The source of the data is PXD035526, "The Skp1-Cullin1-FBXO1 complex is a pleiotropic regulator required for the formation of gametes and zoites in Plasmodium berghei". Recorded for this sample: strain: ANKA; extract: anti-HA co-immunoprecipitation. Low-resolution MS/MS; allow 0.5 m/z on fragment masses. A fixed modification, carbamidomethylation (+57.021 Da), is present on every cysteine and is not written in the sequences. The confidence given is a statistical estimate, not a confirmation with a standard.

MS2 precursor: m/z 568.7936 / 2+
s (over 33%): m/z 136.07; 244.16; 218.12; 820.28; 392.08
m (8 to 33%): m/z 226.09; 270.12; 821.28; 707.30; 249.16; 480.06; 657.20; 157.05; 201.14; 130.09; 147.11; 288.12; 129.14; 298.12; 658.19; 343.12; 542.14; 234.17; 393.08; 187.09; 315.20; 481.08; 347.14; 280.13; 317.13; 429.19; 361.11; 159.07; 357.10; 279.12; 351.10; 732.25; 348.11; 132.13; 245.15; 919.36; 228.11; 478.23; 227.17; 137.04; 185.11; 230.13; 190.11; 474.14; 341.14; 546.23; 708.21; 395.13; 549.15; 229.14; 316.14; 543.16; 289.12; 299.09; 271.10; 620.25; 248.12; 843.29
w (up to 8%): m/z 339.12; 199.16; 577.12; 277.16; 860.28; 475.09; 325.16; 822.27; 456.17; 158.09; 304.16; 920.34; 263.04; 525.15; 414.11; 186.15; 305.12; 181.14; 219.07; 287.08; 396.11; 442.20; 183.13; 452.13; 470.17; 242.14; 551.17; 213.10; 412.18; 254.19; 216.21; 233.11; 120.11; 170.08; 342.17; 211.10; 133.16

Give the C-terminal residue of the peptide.
Lysine (K)

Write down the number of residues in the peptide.
Its length is 11 residues.

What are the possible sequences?
GCVLSAAMLSK
ID confidence: high
Alternatives: none in contention

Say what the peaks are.
147.11 -> y1; 234.17 -> y2; 347.14 -> y3; 478.23 -> y4; 549.15 -> y5; 620.25 -> y6; 707.30 -> y7; 820.28 -> y8; 919.36 -> y9; 218.12 -> b2; 317.13 -> b3; 129.14 -> y1-H2O; 130.09 -> y1-NH3; 216.21 -> y2-H2O; 412.18 -> b4-H2O; 190.11 -> a2; 708.21 -> y7 iso1; 821.28 -> y8 iso1; 920.34 -> y9 iso1

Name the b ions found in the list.
b2 and b3.

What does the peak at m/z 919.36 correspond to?
m/z 919.36 is y9: the last 9 residues (VLSAAMLSK), charge 1+.

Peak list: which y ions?
y1, y2, y3, y4, y5, y6, y7, y8 and y9.